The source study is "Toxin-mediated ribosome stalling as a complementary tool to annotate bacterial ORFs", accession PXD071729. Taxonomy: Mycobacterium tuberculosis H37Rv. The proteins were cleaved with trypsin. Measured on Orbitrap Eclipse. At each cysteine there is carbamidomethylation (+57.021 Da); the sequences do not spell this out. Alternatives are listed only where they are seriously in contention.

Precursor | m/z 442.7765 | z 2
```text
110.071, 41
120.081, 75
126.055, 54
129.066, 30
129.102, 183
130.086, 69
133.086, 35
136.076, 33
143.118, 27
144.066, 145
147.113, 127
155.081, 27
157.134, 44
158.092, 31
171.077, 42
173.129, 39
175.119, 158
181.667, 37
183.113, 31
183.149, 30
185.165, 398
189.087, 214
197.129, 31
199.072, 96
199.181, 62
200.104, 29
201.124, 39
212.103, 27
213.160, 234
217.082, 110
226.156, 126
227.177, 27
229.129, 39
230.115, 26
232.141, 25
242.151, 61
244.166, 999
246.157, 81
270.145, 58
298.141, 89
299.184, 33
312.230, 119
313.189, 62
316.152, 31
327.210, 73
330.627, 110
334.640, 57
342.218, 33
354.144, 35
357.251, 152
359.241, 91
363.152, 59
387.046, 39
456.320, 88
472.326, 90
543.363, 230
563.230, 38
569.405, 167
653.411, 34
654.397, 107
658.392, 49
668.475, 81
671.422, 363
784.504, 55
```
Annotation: 129.102 = y1-H2O, 130.086 = y1-NH3, 147.113 = y1, 189.087 = a2, 199.072 = b2-H2O, 217.082 = b2, 226.156 = y2-H2O, 244.166 = y2, 298.141 = b3-H2O, 312.230 = internal VIV, 316.152 = b3, 357.251 = y3, 456.320 = y4, 569.405 = y5, 668.475 = y6
Peptide call: DTVIVLPK (99%)
PTMs: none; Calculated monoisotopic mass: 883.5379 Da; Share of listed intensity explained: 43%; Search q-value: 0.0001; From protein: Multicopper oxidase MmcO (mmcO, I6WZK7); Protein positions: 460-467; Taxon: Mycobacterium tuberculosis; Residues the ladder does not order: D1-T2
Probably co-isolated: VLQALLAR (2+), giving 175.119 = y1, 213.160 = b2, 246.157 = y2, 359.241 = y3, 472.326 = y4, 543.363 = y5, 671.422 = y6, 784.504 = y7